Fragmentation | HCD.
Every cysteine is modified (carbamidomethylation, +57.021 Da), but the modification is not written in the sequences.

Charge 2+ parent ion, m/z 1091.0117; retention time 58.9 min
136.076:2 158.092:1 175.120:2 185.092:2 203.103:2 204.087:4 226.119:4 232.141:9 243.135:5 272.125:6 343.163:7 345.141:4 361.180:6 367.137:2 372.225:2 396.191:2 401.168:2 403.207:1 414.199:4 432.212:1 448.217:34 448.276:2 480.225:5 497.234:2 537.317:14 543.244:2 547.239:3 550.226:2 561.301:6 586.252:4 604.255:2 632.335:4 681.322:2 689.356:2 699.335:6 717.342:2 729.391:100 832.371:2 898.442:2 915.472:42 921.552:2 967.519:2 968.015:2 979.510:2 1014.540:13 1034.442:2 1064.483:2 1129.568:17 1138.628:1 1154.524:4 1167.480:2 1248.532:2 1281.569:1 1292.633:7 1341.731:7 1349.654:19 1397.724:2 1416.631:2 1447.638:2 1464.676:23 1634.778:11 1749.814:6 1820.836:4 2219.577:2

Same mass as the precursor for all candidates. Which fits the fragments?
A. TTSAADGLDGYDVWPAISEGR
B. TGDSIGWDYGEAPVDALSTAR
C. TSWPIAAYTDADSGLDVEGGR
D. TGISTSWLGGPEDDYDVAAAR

TTSAADGLDGYDVWPAISEGR, labeled A.

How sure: confident
Marked peaks: [(136.08, "Imm-Y"), (158.09, "y1-NH3"), (175.12, "y1"), (185.09, "b2-H2O"), (203.10, "b2"), (232.14, "y2"), (272.13, "b3-H2O"), (343.16, "b4-H2O"), (345.14, "int SAAD"), (361.18, "y3"), (401.17, "int DGLD"), (414.20, "b5-H2O"), (432.21, "b5"), (448.22, "y4"), (547.24, "b6"), (561.30, "y5"), (586.25, "b7-H2O"), (604.26, "b7"), (632.34, "y6"), (699.34, "b8-H2O"), (717.34, "b8"), (729.39, "y7"), (832.37, "b9"), (898.44, "y8-NH3"), (915.47, "y8"), (1014.54, "y9"), (1034.44, "b11-H2O"), (1129.57, "y10"), (1167.48, "b12"), (1248.53, "b13-H2O"), (1292.63, "y11"), (1349.65, "y12"), (1447.64, "y13-NH3"), (1464.68, "y13"), (1634.78, "y15"), (1749.81, "y16"), (1820.84, "b18")]